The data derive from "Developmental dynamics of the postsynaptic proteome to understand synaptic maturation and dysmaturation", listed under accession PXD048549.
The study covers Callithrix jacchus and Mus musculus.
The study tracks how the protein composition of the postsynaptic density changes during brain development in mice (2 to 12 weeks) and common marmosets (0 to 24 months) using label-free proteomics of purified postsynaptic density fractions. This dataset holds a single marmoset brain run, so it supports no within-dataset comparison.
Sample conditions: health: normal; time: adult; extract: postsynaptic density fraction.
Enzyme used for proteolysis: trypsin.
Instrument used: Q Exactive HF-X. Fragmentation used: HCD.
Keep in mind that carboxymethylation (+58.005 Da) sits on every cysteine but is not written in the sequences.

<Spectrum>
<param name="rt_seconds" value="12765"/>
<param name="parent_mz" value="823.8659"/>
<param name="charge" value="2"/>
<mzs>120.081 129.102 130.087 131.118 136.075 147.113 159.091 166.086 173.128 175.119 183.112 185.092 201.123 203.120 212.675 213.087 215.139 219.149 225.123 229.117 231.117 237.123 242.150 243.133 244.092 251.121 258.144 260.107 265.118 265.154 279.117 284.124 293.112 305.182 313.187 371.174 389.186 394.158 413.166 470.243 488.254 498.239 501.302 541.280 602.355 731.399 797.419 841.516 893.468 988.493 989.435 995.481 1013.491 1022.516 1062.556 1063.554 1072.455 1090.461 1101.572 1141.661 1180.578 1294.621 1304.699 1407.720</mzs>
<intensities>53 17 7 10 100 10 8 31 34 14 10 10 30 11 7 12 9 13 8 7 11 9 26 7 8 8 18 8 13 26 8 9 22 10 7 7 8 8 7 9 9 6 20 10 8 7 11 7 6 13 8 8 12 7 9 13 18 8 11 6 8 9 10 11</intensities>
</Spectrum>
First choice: TVGMVAGDEETYEVF
Confidence: 99%
Also possible: none
Chemical formula: C72H107N15O27S | Theoretical neutral mass: 1645.7182 Da | Cleavages seen: 7 of 14 | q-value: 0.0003 | Precursor neutral mass: 1645.717 Da | Specificity: one end was not made by the enzyme | Order not fixed by the main ion series: T1-V2, A6-T11, Y12-E13
Labelled peaks:
* 136.08 = imm Y
* 120.08 = imm F
* 173.13 = a_2
* 166.09 = y_1
* 201.12 = b_2
* 265.15 = y_2
* 293.11 = internal YE
* 1072.46 = b_11-H2O
* 258.14 = b_3
* 265.12 = internal TY
* 203.12 = internal MV-CO
* 231.12 = internal MV
* 541.28 = b_6-H2O
* 183.11 = b_2-H2O
* 237.12 = internal TY-CO
* 470.24 = b_5-H2O
* 488.25 = b_5
* 244.09 = internal AGD
* 394.16 = internal ETY
* 1090.46 = b_11
* 389.19 = b_4
* 371.17 = b_4-H2O
* 229.12 = internal EV